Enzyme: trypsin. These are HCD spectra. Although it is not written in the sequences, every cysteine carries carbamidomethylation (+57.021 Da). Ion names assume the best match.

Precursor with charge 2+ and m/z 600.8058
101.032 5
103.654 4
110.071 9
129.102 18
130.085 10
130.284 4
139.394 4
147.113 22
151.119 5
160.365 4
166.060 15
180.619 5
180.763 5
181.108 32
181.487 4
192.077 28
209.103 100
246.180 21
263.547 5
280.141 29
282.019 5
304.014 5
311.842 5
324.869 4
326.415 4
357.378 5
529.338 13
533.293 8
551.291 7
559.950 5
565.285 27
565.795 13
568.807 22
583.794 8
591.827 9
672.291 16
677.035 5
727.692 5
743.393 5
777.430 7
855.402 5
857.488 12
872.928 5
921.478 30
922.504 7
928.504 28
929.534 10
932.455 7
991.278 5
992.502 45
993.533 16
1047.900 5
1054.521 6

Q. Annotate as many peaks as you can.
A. 209.10 is b2, 992.50 is y10, 181.11 is a2, 921.48 is y9, 280.14 is b3, 928.50 is y10-CH4SO, 565.29 is y11++, 568.81 is precursor-CH4SO++, 147.11 is y1, 246.18 is y2, 129.10 is y1-H2O, 529.34 is y5, 130.09 is y1-NH3, 110.07 is imm H, 777.43 is y7

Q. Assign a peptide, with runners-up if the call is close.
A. {"AHAGSTM[+15.9949]PSVVK": "99%"}

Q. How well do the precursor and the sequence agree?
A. Against the calculated m/z of 600.8057, the error is +0.2 ppm.